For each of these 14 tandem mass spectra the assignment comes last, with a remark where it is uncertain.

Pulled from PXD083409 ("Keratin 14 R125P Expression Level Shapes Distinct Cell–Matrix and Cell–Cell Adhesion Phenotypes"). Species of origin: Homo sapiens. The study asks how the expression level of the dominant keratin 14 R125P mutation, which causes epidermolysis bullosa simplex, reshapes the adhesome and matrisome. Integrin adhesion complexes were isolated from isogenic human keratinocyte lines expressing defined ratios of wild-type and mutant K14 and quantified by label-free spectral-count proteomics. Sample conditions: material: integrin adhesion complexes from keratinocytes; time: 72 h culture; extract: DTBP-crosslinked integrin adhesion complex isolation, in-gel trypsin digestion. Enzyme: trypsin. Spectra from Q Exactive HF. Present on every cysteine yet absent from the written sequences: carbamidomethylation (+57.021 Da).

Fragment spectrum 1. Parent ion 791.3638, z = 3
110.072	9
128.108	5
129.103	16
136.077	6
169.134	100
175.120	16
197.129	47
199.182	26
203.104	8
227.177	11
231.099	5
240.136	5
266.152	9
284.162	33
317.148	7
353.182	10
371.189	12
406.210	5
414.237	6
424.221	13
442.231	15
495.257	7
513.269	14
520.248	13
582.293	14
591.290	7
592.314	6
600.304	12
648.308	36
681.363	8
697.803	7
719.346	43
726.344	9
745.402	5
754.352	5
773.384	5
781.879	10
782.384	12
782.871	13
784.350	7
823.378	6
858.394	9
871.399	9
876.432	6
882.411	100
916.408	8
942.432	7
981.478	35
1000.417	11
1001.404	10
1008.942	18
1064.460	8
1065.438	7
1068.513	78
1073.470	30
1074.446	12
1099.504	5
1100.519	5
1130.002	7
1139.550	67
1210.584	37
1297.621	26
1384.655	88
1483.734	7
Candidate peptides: not identified

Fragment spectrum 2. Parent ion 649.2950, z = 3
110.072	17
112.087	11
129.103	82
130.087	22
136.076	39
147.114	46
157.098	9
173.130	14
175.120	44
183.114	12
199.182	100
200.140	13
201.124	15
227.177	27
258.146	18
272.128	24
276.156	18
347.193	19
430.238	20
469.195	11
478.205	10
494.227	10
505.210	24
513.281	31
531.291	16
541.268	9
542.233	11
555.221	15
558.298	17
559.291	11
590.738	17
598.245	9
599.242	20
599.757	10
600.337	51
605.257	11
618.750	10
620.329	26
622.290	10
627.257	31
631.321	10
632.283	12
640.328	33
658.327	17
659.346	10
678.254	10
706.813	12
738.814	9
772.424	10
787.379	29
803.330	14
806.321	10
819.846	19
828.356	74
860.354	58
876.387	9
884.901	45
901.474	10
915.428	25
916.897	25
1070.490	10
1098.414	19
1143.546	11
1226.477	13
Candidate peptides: {"ILNEM[+31.9898]RDQYEQM[+15.9949]AEK": "high, 85%"}
Chemical formula: C79H128N22O31S2 | Cleavages seen: 9 of 14 | Species: Homo sapiens
Ion assignments: 147.114 [y1] | 276.156 [y2] | 347.193 [y3] | 494.227 [y4] | 622.290 [y5] | 738.814 [y11^2] | 803.330 [y12^2] | 860.354 [y13^2] | 916.897 [y14^2] | 227.177 [b2] | 129.103 [y1-18] | 130.087 [y1-17] | 258.146 [y2-18] | 605.257 [y5-17] | 706.813 [y11-64^2] | 828.356 [y13-64^2] | 884.901 [y14-64^2] | 199.182 [a2] | 112.087 [imm R-17] | 136.076 [imm Y]

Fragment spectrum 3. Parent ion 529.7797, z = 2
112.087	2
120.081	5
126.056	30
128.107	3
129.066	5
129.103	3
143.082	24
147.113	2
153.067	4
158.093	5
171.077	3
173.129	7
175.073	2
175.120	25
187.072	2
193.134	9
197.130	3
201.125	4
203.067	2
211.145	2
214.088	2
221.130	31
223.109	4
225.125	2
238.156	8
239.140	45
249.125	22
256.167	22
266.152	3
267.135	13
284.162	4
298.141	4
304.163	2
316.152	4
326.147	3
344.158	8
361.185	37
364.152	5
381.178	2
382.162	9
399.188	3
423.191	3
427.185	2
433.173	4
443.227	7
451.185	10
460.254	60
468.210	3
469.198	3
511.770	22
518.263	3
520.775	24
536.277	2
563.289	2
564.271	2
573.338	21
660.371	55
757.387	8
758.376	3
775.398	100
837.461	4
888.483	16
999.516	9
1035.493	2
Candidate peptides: {"[+42.0106]-QLDSIVGER": "moderate, 75%"}
Ion assignments: 175.120 [y1] | 304.163 [y2] | 361.185 [y3] | 460.254 [y4] | 573.338 [y5] | 660.371 [y6] | 775.398 [y7] | 888.483 [y8] | 171.077 [b1] | 284.162 [b2] | 399.188 [b3] | 158.093 [y1-17] | 344.158 [y3-17] | 443.227 [y4-17] | 757.387 [y7-18] | 758.376 [y7-17] | 266.152 [b2-18] | 267.135 [b2-17] | 381.178 [b3-18] | 382.162 [b3-17] | 468.210 [b4-18] | 469.198 [b4-17] | 143.082 [a1] | 256.167 [a2] | 520.775 [parent-18^2] | 173.129 [internal SI-28] | 175.073 [internal DS-28] | 187.072 [internal GE] | 201.125 [internal SI] | 203.067 [internal DS] | 298.141 [internal LDS-18] | 316.152 [internal LDS] | 112.087 [imm R-17]

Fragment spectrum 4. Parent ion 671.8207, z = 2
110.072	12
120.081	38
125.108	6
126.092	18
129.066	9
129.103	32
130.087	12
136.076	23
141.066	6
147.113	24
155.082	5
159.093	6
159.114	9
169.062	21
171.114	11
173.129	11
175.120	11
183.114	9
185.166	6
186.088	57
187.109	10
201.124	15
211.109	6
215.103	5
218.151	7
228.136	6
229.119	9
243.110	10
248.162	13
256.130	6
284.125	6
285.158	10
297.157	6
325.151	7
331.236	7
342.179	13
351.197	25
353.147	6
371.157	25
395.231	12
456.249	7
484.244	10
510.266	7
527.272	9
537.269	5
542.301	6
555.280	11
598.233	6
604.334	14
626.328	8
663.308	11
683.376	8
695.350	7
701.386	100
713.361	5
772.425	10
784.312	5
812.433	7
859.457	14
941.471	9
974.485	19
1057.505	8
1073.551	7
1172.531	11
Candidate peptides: {"[+42.0106]-KDAEEWFFTK": "high, 90%"}
Chemical formula: C64H87N13O19 | Cleavages seen: 6 of 9 | Species: Homo sapiens
Ion assignments: 147.113 [y1] | 248.162 [y2] | 395.231 [y3] | 542.301 [y4] | 1057.505 [y8] | 1172.531 [y9] | 171.114 [b1] | 129.103 [y1-18] | 130.087 [y1-17] | 598.233 [b5-17] | 784.312 [b6-17] | 663.308 [parent-17^2] | 120.081 [imm F] | 159.093 [imm W]

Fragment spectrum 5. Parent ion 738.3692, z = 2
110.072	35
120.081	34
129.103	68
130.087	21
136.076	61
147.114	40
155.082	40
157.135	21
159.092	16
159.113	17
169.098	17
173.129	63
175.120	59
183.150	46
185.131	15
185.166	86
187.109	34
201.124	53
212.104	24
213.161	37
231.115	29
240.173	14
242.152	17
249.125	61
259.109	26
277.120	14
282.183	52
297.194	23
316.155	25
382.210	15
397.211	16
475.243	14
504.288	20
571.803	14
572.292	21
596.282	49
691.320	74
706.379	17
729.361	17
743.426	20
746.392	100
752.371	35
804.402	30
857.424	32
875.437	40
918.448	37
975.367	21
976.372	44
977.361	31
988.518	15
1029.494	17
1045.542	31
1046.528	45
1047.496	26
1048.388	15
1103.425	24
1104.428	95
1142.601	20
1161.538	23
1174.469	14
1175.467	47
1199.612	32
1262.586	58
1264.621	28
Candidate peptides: {"[+42.0106]-AYGPGIEPTGNMVK": "moderate, 70%"}
Ion assignments: 147.114 [y1] | 746.392 [y7] | 875.437 [y8] | 988.518 [y9] | 1045.542 [y10] | 1142.601 [y11] | 571.803 [y11^2] | 1199.612 [y12] | 277.120 [b2] | 129.103 [y1-18] | 130.087 [y1-17] | 857.424 [y8-18] | 259.109 [b2-18] | 249.125 [a2] | 729.361 [parent-18^2] | 212.104 [internal GPG] | 397.211 [internal PGIE] | 136.076 [imm Y]

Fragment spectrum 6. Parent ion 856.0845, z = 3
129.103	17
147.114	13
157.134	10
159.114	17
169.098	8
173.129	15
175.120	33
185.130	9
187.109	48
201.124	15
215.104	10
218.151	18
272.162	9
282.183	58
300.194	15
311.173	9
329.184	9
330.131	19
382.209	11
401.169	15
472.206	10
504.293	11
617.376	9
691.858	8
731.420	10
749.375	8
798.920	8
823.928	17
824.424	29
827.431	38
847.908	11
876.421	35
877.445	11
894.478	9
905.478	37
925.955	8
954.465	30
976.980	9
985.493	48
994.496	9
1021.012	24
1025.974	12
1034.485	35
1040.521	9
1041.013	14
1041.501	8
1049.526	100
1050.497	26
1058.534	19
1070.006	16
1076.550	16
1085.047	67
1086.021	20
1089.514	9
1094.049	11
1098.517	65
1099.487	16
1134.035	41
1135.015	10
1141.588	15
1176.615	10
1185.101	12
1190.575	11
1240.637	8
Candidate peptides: {"VSLAGACGVGGYGSRS[+79.9663]LYNLGGSKR": "low, 55%", "VSLAGACGVGGYGS[+79.9663]RSLYNLGGSKR": "low, 40%"}
These differ only in where the modification sits.
Species: Homo sapiens
Ion assignments (top candidate): 175.120 [y1] | 504.293 [y5] | 617.376 [y6] | 731.420 [y7] | 894.478 [y8] | 847.908 [y15^2] | 876.421 [y16^2] | 925.955 [y17^2] | 954.465 [y18^2] | 1034.485 [y19^2] | 1070.006 [y20^2] | 1098.517 [y21^2] | 1134.035 [y22^2] | 1190.575 [y23^2] | 187.109 [b2] | 300.194 [b3] | 798.920 [y15-98^2] | 827.431 [y16-98^2] | 905.478 [y18-98^2] | 985.493 [y19-98^2] | 1025.974 [y19-17^2] | 1021.012 [y20-98^2] | 1049.526 [y21-98^2] | 1089.514 [y21-18^2] | 1085.047 [y22-98^2] | 1141.588 [y23-98^2] | 1185.101 [y24-98^2] | 169.098 [b2-18] | 282.183 [b3-18] | 159.114 [a2] | 157.134 [internal LA-28] | 173.129 [internal SL-28] | 185.130 [internal LA] | 201.124 [internal SL] | 272.162 [internal SLA] | 329.184 [internal SLAG]

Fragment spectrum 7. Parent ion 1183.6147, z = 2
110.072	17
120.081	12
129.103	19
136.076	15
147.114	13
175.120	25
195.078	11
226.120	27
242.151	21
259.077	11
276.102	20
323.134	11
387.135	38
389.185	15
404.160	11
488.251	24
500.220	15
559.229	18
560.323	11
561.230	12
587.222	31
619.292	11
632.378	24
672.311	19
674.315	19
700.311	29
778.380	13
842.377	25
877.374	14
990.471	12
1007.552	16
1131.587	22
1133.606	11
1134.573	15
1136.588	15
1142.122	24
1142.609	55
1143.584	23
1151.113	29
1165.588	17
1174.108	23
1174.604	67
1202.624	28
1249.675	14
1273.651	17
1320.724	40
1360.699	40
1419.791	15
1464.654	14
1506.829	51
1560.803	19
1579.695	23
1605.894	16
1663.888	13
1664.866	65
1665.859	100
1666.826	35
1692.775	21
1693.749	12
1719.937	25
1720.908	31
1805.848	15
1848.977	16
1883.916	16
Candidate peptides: {"QM[+15.9949]QLENVSVALEFLDRESIK at M+1": "very high, 99%"}
Chemical formula: C102H169N27O35S | Cleavages seen: 13 of 19
Ion assignments: 147.114 [y1] | 632.378 [y5] | 1007.552 [y8] | 1136.588 [y9] | 1249.675 [y10] | 1320.724 [y11] | 1419.791 [y12] | 1506.829 [y13] | 1605.894 [y14] | 1719.937 [y15] | 1848.977 [y16] | 276.102 [b2] | 404.160 [b3] | 129.103 [y1-18] | 259.077 [b2-17] | 387.135 [b3-17] | 500.220 [b4-17] | 842.377 [b7-17] | 1151.113 [parent-64^2] | 1174.108 [parent-18^2] | 1174.604 [parent-17^2] | 389.185 [internal M[+15.9949]QL] | 120.081 [imm F]

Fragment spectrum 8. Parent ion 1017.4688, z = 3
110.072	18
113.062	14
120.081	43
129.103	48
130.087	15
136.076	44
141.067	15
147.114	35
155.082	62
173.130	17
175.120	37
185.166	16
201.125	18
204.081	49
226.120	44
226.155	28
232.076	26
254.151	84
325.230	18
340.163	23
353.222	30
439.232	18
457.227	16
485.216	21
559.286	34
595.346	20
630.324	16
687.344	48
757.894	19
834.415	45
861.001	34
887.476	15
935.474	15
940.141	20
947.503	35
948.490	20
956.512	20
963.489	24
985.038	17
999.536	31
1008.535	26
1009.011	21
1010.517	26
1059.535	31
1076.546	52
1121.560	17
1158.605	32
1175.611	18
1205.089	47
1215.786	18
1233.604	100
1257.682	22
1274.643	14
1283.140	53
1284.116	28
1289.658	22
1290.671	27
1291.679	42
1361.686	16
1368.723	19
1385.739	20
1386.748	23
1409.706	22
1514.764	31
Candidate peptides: {"GCGVGQM[+15.9949]DWTQDLAPQNVELFGAPSEAR at M+1": "low, 60%", "GCGVGQMDW[+15.9949]TQDLAPQNVELFGAPSEAR at M+1": "very low, 25%"}
These differ only in where the modification sits.
Species: Homo sapiens
Ion assignments (top candidate): 175.120 [y1] | 559.286 [y5] | 630.324 [y6] | 687.344 [y7] | 834.415 [y8] | 947.503 [y9] | 1076.546 [y10] | 1175.611 [y11] | 1289.658 [y12] | 1514.764 [y14] | 757.894 [y14^2] | 226.120 [internal GAP] | 340.163 [internal PQN] | 439.232 [internal PQNV] | 120.081 [imm F] | 1290.671 [y12 13C] | 1291.679 [y12 13C2]

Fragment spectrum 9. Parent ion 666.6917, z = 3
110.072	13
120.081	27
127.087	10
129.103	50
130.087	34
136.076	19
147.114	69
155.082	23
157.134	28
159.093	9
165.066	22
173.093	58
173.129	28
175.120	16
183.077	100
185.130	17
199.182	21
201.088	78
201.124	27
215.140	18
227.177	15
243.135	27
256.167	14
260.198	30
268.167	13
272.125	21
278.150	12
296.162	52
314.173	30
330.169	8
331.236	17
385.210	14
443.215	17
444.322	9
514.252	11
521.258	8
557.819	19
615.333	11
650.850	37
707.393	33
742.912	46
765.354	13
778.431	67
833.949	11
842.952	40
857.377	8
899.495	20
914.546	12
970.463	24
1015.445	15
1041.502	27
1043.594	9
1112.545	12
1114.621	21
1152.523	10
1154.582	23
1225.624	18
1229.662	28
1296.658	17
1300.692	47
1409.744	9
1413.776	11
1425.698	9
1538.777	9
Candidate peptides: {"[+42.0106]-ASLEAAIADAEQRGELAIK": "high, 85%"}
Chemical formula: C85H144N24O31 | Cleavages seen: 15 of 18 | Species: Homo sapiens
Ion assignments: 147.114 [y1] | 260.198 [y2] | 331.236 [y3] | 444.322 [y4] | 914.546 [y8] | 1043.594 [y9] | 1114.621 [y10] | 557.819 [y10^2] | 1229.662 [y11] | 615.333 [y11^2] | 1300.692 [y12] | 650.850 [y12^2] | 1413.776 [y13] | 707.393 [y13^2] | 742.912 [y14^2] | 778.431 [y15^2] | 842.952 [y16^2] | 899.495 [y17^2] | 201.088 [b2] | 314.173 [b3] | 443.215 [b4] | 514.252 [b5] | 1425.698 [b14] | 129.103 [y1-18] | 130.087 [y1-17] | 833.949 [y16-18^2] | 183.077 [b2-18] | 296.162 [b3-18] | 173.093 [a2] | 157.134 [internal AI-28] | 173.129 [internal SL-28] | 185.130 [internal AI] | 201.124 [internal SL] | 215.140 [internal LE-28] | 243.135 [internal LE] | 256.167 [internal AAI] | 272.125 [internal EAA] | 330.169 [internal SLE] | 385.210 [internal LEAA]

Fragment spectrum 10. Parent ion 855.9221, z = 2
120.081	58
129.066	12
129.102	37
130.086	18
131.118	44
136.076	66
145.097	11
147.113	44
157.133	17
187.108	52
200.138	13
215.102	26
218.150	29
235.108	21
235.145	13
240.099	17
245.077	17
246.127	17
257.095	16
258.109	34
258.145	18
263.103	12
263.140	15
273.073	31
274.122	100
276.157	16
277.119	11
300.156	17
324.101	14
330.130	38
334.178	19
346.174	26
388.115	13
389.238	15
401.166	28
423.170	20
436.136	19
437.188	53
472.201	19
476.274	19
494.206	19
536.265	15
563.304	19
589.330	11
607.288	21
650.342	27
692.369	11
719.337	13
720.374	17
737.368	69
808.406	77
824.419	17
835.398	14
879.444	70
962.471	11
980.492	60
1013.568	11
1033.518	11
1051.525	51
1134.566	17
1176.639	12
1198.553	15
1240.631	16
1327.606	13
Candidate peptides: {"DVDAAYM[+15.9949]NKVELQAK": "low, 55%", "DVDAAFM[+31.9898]NKVELQAK": "very low, 5%"}
The fragments do not clearly separate these candidates.
Ion assignments (top candidate): 147.113 [y1] | 218.150 [y2] | 215.102 [b2] | 330.130 [b3] | 401.166 [b4] | 472.201 [b5] | 129.102 [y1-18] | 130.086 [y1-17] | 200.138 [y2-18] | 187.108 [a2] | 136.076 [imm Y]

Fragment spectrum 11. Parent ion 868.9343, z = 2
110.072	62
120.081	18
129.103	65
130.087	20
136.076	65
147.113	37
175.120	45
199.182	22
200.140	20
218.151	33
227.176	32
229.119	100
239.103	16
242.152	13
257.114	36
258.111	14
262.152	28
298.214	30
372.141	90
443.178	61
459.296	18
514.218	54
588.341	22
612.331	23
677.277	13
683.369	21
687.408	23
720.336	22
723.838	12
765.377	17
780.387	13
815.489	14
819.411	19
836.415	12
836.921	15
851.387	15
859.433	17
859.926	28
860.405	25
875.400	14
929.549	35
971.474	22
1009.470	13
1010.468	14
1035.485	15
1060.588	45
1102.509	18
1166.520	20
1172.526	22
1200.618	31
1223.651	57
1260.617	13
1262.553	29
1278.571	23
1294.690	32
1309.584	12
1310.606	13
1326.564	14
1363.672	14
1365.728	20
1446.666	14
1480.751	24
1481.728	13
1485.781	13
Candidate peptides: {"[+42.0106]-DVDAAYMNKVELQAK": "high, 90%"}
Chemical formula: C75H121N19O26S | Cleavages seen: 11 of 14
Ion assignments: 147.113 [y1] | 218.151 [y2] | 459.296 [y4] | 588.341 [y5] | 687.408 [y6] | 929.549 [y8] | 1060.588 [y9] | 1223.651 [y10] | 612.331 [y10^2] | 1294.690 [y11] | 1365.728 [y12] | 683.369 [y12^2] | 1480.751 [y13] | 257.114 [b2] | 372.141 [b3] | 443.178 [b4] | 514.218 [b5] | 677.277 [b6] | 1278.571 [b11] | 129.103 [y1-18] | 130.087 [y1-17] | 200.140 [y2-18] | 239.103 [b2-18] | 229.119 [a2] | 859.926 [parent-18^2] | 242.152 [internal LQ] | 258.111 [internal DAA] | 136.076 [imm Y]

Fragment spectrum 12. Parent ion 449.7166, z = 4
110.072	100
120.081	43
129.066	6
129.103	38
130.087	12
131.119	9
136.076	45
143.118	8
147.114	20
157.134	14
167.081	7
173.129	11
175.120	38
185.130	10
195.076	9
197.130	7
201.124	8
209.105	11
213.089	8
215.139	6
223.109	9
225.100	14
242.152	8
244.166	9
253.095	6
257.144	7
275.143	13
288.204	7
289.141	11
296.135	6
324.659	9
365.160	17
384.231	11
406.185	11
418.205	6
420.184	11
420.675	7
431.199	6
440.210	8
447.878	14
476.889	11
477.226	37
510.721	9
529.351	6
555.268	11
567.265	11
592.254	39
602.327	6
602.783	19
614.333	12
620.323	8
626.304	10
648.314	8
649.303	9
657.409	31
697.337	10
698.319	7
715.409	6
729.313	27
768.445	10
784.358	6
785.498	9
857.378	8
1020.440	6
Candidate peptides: none found

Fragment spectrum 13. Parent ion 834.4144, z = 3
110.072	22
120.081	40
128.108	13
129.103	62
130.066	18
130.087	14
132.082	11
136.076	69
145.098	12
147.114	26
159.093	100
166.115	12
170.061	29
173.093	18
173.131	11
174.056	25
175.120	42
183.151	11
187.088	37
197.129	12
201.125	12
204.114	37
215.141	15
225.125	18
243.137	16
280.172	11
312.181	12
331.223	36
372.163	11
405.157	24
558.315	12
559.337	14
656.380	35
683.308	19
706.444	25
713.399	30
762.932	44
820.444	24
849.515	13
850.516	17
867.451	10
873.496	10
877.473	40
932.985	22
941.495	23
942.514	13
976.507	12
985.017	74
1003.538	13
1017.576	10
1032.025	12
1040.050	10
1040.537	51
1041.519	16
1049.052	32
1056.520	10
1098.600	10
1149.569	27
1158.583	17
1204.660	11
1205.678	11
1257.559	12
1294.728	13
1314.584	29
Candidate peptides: {"WW[+31.9898]QSQNDVNPVSLQLDLDRR": "high, 85%", "W[+31.9898]WQSQNDVNPVSLQLDLDRR": "very low, 5%"}
These differ only in where the modification sits.
Chemical formula: C108H165N33O36 | Cleavages seen: 12 of 19 | Species: Homo sapiens
Ion assignments (top candidate): 175.120 [y1] | 331.223 [y2] | 166.115 [y2^2] | 559.337 [y4] | 280.172 [y4^2] | 558.315 [y9^2] | 656.380 [y11^2] | 713.399 [y12^2] | 762.932 [y13^2] | 820.444 [y14^2] | 877.473 [y15^2] | 941.495 [y16^2] | 985.017 [y17^2] | 1049.052 [y18^2] | 405.157 [b2] | 1098.600 [y9-17] | 1294.728 [y11-17] | 932.985 [y16-17^2] | 976.507 [y17-17^2] | 1040.050 [y18-18^2] | 1040.537 [y18-17^2] | 1149.569 [y19-17^2] | 173.131 [internal SL-28] | 197.129 [internal PV] | 201.125 [internal SL] | 159.093 [imm W]

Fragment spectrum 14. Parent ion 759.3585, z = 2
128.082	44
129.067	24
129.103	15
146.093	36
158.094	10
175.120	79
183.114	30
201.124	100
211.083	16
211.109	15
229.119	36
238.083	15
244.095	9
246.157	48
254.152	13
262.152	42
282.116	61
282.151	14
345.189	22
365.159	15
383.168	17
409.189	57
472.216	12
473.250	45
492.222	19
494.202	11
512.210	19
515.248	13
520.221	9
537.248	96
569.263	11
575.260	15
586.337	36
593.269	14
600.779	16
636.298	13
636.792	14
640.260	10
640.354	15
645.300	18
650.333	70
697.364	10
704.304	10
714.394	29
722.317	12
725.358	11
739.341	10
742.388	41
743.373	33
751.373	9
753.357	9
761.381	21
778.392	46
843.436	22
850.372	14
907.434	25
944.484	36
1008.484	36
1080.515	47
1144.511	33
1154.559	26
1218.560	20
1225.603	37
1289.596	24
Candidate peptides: {"EVAGH[+15.9949]TEQLQM[+15.9949]SR": "moderate, 75%"}
Ion assignments: 175.120 [y1] | 262.152 [y2] | 409.189 [y3] | 537.248 [y4] | 650.333 [y5] | 778.392 [y6] | 907.434 [y7] | 1008.484 [y8] | 1218.560 [y10] | 1289.596 [y11] | 645.300 [y11^2] | 229.119 [b2] | 158.094 [y1-17] | 345.189 [y3-64] | 473.250 [y4-64] | 520.221 [y4-17] | 586.337 [y5-64] | 714.394 [y6-64] | 843.436 [y7-64] | 944.484 [y8-64] | 1144.511 [y9-17] | 1154.559 [y10-64] | 600.779 [y10-18^2] | 1225.603 [y11-64] | 636.298 [y11-18^2] | 636.792 [y11-17^2] | 211.109 [b2-18] | 492.222 [b5-18] | 593.269 [b6-18] | 722.317 [b7-18] | 850.372 [b8-18] | 201.124 [a2] | 129.067 [internal AG] | 211.083 [internal GH[+15.9949]] | 383.168 [internal AGH[+15.9949]T] | 512.210 [internal H[+15.9949]TEQ]